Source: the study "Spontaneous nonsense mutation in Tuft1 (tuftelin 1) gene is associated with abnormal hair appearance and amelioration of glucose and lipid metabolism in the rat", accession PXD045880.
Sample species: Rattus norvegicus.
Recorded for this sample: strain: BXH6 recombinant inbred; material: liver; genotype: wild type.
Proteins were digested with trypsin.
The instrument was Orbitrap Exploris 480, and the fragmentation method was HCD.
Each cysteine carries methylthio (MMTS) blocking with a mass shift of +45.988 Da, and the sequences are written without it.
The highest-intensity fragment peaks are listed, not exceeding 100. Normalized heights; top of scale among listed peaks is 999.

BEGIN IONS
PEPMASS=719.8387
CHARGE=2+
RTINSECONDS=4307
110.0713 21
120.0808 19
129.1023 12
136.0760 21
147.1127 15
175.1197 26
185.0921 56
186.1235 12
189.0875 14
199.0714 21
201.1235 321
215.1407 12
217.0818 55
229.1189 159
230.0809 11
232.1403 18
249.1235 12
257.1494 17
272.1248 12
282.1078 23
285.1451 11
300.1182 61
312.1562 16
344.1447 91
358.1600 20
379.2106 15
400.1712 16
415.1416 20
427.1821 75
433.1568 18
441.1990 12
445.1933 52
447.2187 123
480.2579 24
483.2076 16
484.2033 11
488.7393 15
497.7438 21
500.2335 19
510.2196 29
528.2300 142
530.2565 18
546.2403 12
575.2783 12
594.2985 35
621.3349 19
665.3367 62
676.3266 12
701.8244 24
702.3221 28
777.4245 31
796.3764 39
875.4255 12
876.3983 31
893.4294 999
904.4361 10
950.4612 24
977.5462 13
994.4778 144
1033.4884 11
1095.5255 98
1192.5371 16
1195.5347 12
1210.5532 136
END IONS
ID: DIDTTPMANTFGR
Confidence in the match: 99%
Other contenders: none
Mods: none
Theoretical neutral mass: 1437.6558 Da
Error: +4.9 ppm
Matched intensity: 80%
Bond coverage: 11 of 12
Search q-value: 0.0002
Measured neutral mass: 1437.663 Da
Order not fixed by the main ion series: D1-I2
Assignments: 175.1197 y1, 232.1403 y2, 379.2106 y3, 480.2579 y4, 594.2985 y5, 665.3367 y6, 796.3764 y7, 893.4294 y8, 447.2187 y8²⁺, 994.4778 y9, 497.7438 y9²⁺, 1095.5255 y10, 1210.5532 y11, 229.1189 b2, 344.1447 b3, 445.1933 b4, 546.2403 b5, 875.4255 y8-H2O, 876.3983 y8-NH3, 488.7393 y9-H2O²⁺, 1192.5371 y11-H2O, 427.1821 b4-H2O, 528.2300 b5-H2O, 201.1235 a2, 189.0875 internal DT-CO, 199.0714 internal DT-H2O, 217.0818 internal DT, 249.1235 internal TF, 120.0808 imm(F)